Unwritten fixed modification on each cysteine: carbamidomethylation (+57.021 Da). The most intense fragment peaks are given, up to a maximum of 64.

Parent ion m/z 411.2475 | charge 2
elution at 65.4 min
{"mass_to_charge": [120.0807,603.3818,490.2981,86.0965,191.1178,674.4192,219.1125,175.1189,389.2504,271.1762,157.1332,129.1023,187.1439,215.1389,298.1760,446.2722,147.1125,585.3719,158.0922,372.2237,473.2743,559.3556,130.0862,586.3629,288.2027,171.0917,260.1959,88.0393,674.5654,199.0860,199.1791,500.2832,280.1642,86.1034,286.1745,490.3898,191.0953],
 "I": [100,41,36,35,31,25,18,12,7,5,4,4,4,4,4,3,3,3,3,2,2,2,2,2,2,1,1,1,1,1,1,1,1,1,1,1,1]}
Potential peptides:
1. FAITTLR (0.99)
Calculated monoisotopic mass: 820.4807 Da
Share of listed intensity explained: 90%
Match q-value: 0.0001
Source protein: ATP phosphoribosyltransferase regulatory subunit (hisZ, Q1LLK0)
Position in protein: 339-345
Species: Cupriavidus metallidurans
What each peak is: 120.08 [imm(F)] | 603.38 [y5] | 490.30 [y4] | 86.10 [imm(L/I)] | 191.12 [a2] | 674.42 [y6] | 219.11 [b2] | 175.12 [y1] | 389.25 [y3] | 271.18 [y2-NH3] | 187.14 [internal IT-CO] | 215.14 [internal IT] | 585.37 [y5-H2O] | 158.09 [y1-NH3] | 372.22 [y3-NH3] | 473.27 [y4-NH3] | 288.20 [y2] | 286.17 [internal AIT]

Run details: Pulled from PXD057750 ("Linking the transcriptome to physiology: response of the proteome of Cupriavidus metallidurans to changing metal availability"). This one is from Cupriavidus metallidurans CH34. Sample details: medium: Tris-buffered mineral salt medium with sodium gluconate. Protease: trypsin. Mass spectrometer: Orbitrap Exploris 480. Fragmentation method: HCD.